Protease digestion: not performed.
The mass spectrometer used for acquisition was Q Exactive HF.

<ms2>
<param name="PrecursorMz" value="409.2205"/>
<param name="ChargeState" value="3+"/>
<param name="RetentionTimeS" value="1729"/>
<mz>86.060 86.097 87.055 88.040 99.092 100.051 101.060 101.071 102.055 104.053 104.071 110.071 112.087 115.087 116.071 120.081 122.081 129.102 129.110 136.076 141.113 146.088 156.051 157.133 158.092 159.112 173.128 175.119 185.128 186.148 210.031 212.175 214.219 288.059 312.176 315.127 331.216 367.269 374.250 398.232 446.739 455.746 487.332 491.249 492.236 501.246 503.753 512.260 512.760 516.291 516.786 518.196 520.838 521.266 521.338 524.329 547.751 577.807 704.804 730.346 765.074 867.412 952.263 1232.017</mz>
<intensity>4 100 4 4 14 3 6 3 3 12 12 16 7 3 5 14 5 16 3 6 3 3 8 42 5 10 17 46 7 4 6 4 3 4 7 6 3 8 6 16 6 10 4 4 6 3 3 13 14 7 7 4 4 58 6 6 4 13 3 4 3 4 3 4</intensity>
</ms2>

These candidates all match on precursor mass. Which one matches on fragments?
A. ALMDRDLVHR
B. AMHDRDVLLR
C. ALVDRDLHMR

Selected: A, ALMDRDLVHR. Matched b and y ions: 8 for A, 2 for B and 4 for C.

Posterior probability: 99%
Fragment matches: L/I immonium at 86.097, D immonium at 88.040, M immonium at 104.053, H immonium at 110.071, R-NH3 immonium at 112.087, a2 at 157.133, y1-NH3 at 158.092, y1 at 175.119, b2 at 185.128, y2 at 312.176, y6++ at 398.232, y7-H2O++ at 446.739, y7++ at 455.746, y8-H2O++ at 512.260, y8-H2O++ M+1 at 512.760, y8++ at 521.266, y4 at 524.329, y9++ at 577.807